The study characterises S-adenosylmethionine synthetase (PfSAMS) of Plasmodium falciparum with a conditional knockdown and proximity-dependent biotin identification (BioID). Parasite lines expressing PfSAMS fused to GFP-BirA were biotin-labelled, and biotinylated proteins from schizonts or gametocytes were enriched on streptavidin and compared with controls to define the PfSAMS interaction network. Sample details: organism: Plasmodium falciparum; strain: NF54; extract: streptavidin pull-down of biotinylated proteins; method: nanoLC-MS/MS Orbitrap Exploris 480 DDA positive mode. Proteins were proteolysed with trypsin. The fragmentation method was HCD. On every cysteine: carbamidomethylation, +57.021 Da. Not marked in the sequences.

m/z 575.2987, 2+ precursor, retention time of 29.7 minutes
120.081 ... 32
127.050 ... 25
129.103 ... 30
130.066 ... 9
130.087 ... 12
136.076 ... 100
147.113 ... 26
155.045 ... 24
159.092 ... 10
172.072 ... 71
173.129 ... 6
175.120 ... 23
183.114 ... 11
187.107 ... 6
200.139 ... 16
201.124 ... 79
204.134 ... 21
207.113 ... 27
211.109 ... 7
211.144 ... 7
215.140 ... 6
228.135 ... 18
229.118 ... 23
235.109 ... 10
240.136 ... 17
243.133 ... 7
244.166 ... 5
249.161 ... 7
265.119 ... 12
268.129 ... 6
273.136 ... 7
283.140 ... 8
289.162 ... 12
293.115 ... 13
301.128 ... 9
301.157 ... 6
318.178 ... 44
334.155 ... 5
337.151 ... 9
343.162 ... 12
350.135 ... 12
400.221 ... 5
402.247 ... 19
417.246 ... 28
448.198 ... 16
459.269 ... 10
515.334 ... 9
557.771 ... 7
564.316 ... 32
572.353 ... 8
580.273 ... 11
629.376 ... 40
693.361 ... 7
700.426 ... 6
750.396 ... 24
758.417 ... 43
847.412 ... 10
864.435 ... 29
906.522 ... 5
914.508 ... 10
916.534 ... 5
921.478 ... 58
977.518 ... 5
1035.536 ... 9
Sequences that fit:
1. DLYENLINR [0.99]
Mods: none; Formula: C50H80N14O17; Error: +0.2 ppm; Explained intensity: 35%; Cleavages seen: 7 of 8; Neutral mass: 1148.583 Da
Peaks accounted for:
136.076: immonium Y
175.120: y(1)
201.124: a(2)
211.109: b(2)-H2O
229.118: b(2)
289.162: y(2)
402.247: y(3)
515.334: y(4)
629.376: y(5)
758.417: y(6)
921.478: y(7)
Another precursor seems to contribute: GNINWFVNGK, charge 2, m/z 574.80; its peaks: y(1) 147.113, b(2) 172.072, y(2) 204.134, y(3) 318.178, y(4) 417.246, y(5) 564.316, y(6) 750.396, y(7) 864.435, y(8) 977.518